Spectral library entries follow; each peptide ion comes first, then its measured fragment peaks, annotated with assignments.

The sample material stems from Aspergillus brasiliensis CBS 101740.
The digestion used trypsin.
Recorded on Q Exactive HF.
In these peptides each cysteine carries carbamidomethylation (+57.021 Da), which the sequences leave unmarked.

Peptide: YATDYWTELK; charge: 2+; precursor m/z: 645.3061
mz:96.102 int:2
mz:101.071 int:2
mz:102.055 int:2 <immonium E>
mz:119.049 int:3
mz:120.081 int:2
mz:121.630 int:2
mz:129.102 int:8 <y1-18>
mz:130.065 int:3
mz:130.086 int:5 <y1-17>
mz:132.548 int:2
mz:136.075 int:100 <immonium Y>
mz:147.112 int:10 <y1>
mz:159.091 int:7 <immonium W>
mz:162.091 int:2
mz:171.077 int:2
mz:176.415 int:2
mz:187.143 int:2
mz:199.813 int:2
mz:207.113 int:57 <a2>
mz:214.152 int:2
mz:217.082 int:4 <int(TD)>
mz:227.226 int:2
mz:231.096 int:2 <int(TE)>
mz:235.107 int:28 <b2>
mz:251.100 int:2
mz:260.196 int:11 <y2>
mz:267.409 int:2
mz:350.147 int:2 <int(YW)>
mz:371.229 int:6 <y3-18>
mz:380.144 int:6 <int(TDY)>
mz:389.240 int:6 <y3>
mz:399.167 int:3
mz:451.188 int:2 <b4>
mz:465.175 int:2 <int(DYW)>
mz:470.106 int:2
mz:490.284 int:15 <y4>
mz:491.294 int:3
mz:554.770 int:4 <y9-18(2+)>
mz:566.228 int:2
mz:636.789 int:2 <parent-17(2+)>
mz:676.367 int:13 <y5>
mz:728.178 int:2
mz:839.428 int:16 <y6>
mz:954.459 int:10 <y7>
mz:1037.485 int:2 <y8-18>
mz:1055.501 int:20 <y8>
mz:1108.516 int:4 <y9-18>
mz:1126.532 int:9 <y9>
Conf.: almost certain